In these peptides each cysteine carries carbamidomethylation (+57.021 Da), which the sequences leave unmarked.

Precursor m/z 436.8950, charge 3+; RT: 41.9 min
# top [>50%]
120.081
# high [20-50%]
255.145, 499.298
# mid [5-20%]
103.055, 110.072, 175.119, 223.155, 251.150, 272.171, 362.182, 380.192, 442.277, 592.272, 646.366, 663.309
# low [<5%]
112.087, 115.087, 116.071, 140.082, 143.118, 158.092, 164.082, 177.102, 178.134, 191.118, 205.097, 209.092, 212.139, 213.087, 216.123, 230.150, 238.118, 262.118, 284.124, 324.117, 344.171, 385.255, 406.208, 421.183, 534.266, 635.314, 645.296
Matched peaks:
175.12 y1 +R
272.17 y2 +P
385.26 y3 +L
442.28 y4 +G
499.30 y5 +G
646.37 y6 +F
251.15 b2 +HL
380.19 b3 +E
592.27 b5 +PD
663.31 b6 +A
158.09 y1-NH3
255.15 y2-NH3
362.18 b3-H2O
645.30 b6-H2O
223.16 a2
635.31 a6
177.10 FG-CO internal
205.10 FG internal
213.09 PD internal
262.12 FGG internal
284.12 PDA internal
110.07 imm. H
112.09 imm. R-NH3
120.08 imm. F
Top candidate: HLEPDAFGGLPR (very strong)
Mods: none
Elemental formula: C59H89N17O17
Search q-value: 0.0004
Protein: Carboxypeptidase N subunit 2 (Cpn2, Q9DBB9)
Order not shown by the fragments: H1-L2, P4-D5

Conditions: Taxon: Mus musculus. Sample details: strain: CD1; material: plasma; extract: heparin-bound fraction; health: normal pancreas. The digesting enzyme was trypsin. Instrument = Q Exactive.